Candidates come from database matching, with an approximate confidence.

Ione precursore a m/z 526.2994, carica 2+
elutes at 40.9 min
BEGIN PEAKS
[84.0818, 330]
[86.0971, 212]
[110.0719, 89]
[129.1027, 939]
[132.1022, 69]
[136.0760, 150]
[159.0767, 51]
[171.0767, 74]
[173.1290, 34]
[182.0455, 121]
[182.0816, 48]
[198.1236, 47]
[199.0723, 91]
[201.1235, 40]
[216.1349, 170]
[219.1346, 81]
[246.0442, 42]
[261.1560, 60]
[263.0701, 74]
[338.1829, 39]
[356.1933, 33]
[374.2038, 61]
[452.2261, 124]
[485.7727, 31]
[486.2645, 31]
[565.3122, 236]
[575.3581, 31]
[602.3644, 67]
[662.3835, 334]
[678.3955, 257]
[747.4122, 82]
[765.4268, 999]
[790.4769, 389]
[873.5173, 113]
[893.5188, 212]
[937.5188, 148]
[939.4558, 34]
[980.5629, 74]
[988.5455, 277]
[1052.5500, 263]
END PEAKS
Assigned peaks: y1+ = 182.08, y2+ = 338.18, y3+ = 452.23, y4+ = 565.31, y5+ = 678.40, y6+ = 765.43, y7+ = 893.52, y8+ = 980.56, b2+ = 159.08, b4+ = 374.20, y6-H2O+ = 747.41, b4-H2O+ = 356.19, imm. K-NH3 = 84.08, imm. L/I = 86.10, imm. Y = 136.08
Peptide: ASKSLLNRY
Estimated probability: 0.99
Calculated monoisotopic mass: 1050.5822 Da | Bonds covered: 8 of 8 | Protein's organism: Homo sapiens

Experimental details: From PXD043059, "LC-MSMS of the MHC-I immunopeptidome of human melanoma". Derived from Homo sapiens. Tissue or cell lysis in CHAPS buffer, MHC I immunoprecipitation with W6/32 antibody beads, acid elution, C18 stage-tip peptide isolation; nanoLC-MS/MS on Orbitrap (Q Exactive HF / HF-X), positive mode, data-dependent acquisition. Sample conditions: extract: MHC class I immunoprecipitated peptides. No protease was added before measurement.